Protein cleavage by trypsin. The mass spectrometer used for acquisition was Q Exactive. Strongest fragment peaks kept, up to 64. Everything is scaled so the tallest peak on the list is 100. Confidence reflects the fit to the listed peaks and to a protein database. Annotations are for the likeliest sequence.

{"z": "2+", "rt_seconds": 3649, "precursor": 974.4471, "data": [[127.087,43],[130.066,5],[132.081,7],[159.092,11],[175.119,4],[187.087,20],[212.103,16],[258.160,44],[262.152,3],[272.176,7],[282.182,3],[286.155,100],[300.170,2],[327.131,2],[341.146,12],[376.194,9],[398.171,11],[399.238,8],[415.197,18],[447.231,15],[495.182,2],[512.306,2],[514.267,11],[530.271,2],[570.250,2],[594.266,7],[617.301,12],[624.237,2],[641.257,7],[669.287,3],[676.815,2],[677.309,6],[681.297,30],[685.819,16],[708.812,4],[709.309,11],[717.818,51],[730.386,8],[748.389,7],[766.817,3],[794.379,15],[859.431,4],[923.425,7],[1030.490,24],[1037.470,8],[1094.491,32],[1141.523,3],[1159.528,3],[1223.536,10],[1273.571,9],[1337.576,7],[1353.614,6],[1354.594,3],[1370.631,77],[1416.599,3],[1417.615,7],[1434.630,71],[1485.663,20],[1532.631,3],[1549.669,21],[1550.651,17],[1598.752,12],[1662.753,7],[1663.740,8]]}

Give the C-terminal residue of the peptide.
Arginine (R)

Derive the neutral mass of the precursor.
With 1.00728 as the proton mass, (m/z − 1.00728) × 2 = 1946.880 Da.

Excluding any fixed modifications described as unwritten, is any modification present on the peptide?
Yes: oxidation on M13.

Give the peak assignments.
Imm-W = 159.092, y1 = 175.119, internal-PN = 212.103, a2 = 258.160, y2 = 262.152, internal-WL-CO = 272.176, b2 = 286.155, internal-WL = 300.170, internal-DPN = 327.131, internal-PNE = 341.146, y3 = 376.194, internal-PNEG = 398.171, b3 = 399.238, internal-WLD = 415.197, y4 = 447.231, b4 = 514.267, y5-CH4SO = 530.271, y5 = 594.266, y6-CH4SO = 617.301, internal-PNEGNE = 641.257, y12^2 = 669.287, y6 = 681.297, y13-CH4SO^2 = 685.819, y13-H2O^2 = 708.812, y13-NH3^2 = 709.309, y13^2 = 717.818, y7-CH4SO = 730.386, y14-NH3^2 = 766.817, y7 = 794.379, y8-CH4SO = 859.431, y8 = 923.425, y10-CH4SO = 1030.490, y9 = 1037.470, y10 = 1094.491, y11-CH4SO = 1159.528, y11 = 1223.536, y12-CH4SO = 1273.571, y12 = 1337.576, y13-CH4SO = 1370.631, y13-NH3 = 1417.615, y13 = 1434.630, y14-CH4SO = 1485.663, y14-NH3 = 1532.631, y14 = 1549.669, y15-CH4SO = 1598.752, y15 = 1662.753

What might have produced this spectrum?
VWLDPNEGNEISM(+15.99)ANSR
Estimated probability: 0.99

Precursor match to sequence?
Computed m/z 974.4469, giving +0.2 ppm error.

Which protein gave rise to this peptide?
Ribosomal protein L19 (LOC101265769, A0A3Q7I738), residues 22 to 38 (other genes whose proteins hold it: 1).

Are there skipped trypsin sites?
No, none.

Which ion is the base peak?
m/z 286.155 is identified as b2, representing the first 2 residues (VW), charge 1+.